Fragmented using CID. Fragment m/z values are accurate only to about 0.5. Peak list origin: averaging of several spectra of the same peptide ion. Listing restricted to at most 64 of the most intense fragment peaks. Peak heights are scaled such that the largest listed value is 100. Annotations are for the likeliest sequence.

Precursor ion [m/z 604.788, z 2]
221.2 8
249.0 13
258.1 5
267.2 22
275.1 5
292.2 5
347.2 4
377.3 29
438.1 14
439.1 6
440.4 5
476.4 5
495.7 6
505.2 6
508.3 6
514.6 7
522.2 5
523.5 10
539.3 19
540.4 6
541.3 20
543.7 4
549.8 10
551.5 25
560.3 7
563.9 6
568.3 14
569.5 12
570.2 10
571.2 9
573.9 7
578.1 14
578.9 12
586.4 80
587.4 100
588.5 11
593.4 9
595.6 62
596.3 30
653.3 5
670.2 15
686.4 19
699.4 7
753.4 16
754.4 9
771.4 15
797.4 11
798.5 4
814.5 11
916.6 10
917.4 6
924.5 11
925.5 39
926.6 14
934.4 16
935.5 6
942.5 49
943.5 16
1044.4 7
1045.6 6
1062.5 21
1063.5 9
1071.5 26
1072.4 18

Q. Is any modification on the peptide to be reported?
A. No, nothing to report.

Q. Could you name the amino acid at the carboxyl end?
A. Lysine, written K.

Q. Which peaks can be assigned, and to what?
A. 275.1 -> y2 +QK | 539.3 -> y4 +TY | 686.4 -> y5 +F | 814.5 -> y6 +Q | 942.5 -> y7 +Q | 1071.5 -> y8 +E | 267.2 -> b2 +HE | 670.2 -> b5 +QQF | 771.4 -> b6 +T | 934.4 -> b7 +Y | 1062.5 -> b8 +Q | 258.1 -> y2-NH3 | 522.2 -> y4-NH3 | 797.4 -> y6-NH3 | 924.5 -> y7-H2O | 925.5 -> y7-NH3 | 505.2 -> b4-H2O | 653.3 -> b5-NH3 | 753.4 -> b6-H2O | 1044.4 -> b8-H2O | 595.6 -> prec-H2O++ | 540.4 -> y4 13C | 754.4 -> b6-H2O 13C | 798.5 -> y6-NH3 13C | 926.6 -> y7-NH3 13C | 935.5 -> b7 13C | 943.5 -> y7 13C | 1063.5 -> b8 13C | 1072.4 -> y8 13C

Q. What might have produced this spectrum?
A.
#1 HEQQFTYQK: 99%

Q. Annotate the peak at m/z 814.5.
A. For m/z 814.5, the assignment is y6: the last 6 residues (QFTYQK), charge 1+.